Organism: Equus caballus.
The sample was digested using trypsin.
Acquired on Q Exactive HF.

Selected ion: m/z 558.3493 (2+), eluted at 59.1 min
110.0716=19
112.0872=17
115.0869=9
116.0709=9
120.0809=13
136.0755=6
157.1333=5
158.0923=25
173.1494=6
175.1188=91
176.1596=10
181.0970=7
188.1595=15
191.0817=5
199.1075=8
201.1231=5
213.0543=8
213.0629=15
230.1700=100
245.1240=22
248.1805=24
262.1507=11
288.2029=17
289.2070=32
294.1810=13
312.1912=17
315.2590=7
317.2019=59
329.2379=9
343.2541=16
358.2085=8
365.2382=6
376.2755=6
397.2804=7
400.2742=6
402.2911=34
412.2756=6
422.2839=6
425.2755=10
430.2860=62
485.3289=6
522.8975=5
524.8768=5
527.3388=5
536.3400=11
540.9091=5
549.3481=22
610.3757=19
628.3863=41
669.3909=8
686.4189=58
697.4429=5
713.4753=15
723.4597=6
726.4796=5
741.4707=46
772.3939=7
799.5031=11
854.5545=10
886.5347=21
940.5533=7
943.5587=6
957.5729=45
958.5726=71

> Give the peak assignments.
y1	175.12
y2	262.15
y6	686.42
y7	799.50
b1	317.20
b2	430.29
b3	527.34
b4	628.39
b5	741.47
b6	854.55
y1-NH3	158.09
y2-NH3	245.12
y3-NH3	358.21
y6-NH3	669.39
b2-H2O	412.28
b4-H2O	610.38
b5-H2O	723.46
a1	289.21
a2	402.29
a5	713.48
parent-H2O++	549.35
internal PT-H2O	181.10
internal PT	199.11
internal IS	201.12
internal IPT-H2O	294.18
internal IPT	312.19
internal IPTL	425.28
R-NH3 immonium	112.09
tag ion	230.17

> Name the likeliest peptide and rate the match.
(tmt)-SIPTLISR
Reliability: 0.99

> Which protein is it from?
Regulator of chromosome condensation (RCC1, A0A9L0RMM9), residues 452 to 459.

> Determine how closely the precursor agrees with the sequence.
Theory gives m/z 558.3529; the error is then -6.5 ppm.

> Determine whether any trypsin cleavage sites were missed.
Zero missed sites.